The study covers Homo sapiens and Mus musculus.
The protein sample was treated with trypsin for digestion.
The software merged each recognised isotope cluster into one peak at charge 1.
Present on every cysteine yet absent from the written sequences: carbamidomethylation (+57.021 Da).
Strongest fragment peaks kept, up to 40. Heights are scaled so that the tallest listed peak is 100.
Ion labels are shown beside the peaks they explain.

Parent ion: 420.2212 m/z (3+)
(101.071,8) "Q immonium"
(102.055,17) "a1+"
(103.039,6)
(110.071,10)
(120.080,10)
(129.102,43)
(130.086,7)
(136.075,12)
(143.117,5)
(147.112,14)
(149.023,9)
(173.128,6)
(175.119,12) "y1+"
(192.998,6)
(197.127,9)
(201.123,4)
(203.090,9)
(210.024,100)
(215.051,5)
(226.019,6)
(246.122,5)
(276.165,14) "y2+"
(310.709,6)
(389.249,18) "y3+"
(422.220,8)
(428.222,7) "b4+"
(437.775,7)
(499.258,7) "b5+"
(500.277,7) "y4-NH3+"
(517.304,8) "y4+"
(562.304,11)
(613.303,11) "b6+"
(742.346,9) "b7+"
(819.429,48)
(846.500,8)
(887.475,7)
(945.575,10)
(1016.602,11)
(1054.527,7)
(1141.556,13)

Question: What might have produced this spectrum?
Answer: ERAAANEQLTR - 0.99

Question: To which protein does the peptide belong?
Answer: MICOS complex subunit MIC19 (CHCHD3, Q9NX63, Homo sapiens), residues 94 to 104 (other genes whose proteins hold it: 1).

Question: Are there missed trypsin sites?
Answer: It contains 1, located after R2.

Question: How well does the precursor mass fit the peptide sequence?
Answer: The computed m/z is 420.2215; the error is therefore -0.6 ppm.